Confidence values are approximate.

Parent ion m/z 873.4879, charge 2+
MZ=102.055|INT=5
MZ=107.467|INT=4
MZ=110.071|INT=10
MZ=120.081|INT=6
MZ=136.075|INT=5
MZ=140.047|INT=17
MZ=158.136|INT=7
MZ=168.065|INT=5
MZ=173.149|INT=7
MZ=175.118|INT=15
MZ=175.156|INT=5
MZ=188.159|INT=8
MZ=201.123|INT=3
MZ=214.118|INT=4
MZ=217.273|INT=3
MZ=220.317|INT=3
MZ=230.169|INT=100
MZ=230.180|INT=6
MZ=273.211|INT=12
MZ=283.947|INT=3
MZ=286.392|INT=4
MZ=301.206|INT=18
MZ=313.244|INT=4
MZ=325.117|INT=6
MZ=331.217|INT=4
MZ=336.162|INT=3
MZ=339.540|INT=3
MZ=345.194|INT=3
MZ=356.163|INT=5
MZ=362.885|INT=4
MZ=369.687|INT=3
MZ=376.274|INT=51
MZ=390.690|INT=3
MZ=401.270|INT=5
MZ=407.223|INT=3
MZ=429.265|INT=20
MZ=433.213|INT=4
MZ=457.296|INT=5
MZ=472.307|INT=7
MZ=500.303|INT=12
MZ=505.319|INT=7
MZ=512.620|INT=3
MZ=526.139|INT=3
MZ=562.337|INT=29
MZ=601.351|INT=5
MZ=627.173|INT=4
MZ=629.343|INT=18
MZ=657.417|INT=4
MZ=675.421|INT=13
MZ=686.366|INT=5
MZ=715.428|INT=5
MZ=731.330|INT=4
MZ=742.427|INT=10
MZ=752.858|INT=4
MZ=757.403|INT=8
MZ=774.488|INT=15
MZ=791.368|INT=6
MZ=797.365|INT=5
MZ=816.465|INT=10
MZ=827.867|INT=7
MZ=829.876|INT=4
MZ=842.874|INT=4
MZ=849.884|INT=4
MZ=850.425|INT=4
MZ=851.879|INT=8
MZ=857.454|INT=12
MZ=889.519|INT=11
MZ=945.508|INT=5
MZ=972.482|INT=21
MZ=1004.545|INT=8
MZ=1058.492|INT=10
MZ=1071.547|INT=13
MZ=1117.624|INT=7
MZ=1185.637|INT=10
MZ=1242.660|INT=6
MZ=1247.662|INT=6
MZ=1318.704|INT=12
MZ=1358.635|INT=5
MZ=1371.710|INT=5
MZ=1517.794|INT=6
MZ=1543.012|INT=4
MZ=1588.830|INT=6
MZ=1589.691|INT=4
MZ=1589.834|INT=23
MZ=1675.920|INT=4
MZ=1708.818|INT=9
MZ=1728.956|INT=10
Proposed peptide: (+229.16)-AQAELDDVIGEK(+229.16)
Assignment confidence: almost certain, 99%
PTMs: a TMT 6/10/11-plex tag on the N-terminus and a TMT 6/10/11-plex tag on K12
Formula: C70[13C]8H130N16[15N]2O26
Error: -0.0 ppm
Share of listed intensity explained: 51%
Cleavages seen: 11 of 11
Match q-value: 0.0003
Species: Nematostella vectensis
Peak annotations: y1 = 376.27; y2 = 505.32; y3 = 562.34; y4 = 675.42; y5 = 774.49; y6 = 889.52; y7 = 1004.55; y8 = 1117.62; b1 = 301.21; b2 = 429.27; b3 = 500.30; b4 = 629.34; b5 = 742.43; b6 = 857.45; b7 = 972.48; b8 = 1071.55; y4-H2O = 657.42; a1 = 273.21; a2 = 401.27; a3 = 472.31; a4 = 601.35; imm(E) = 102.06; whole tag = 230.17

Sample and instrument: Sampled organism(s): Nematostella vectensis. Experimental condition: material: decellularized mesoglea (extracellular matrix). enzyme=trypsin. Analysis was carried out on Q Exactive.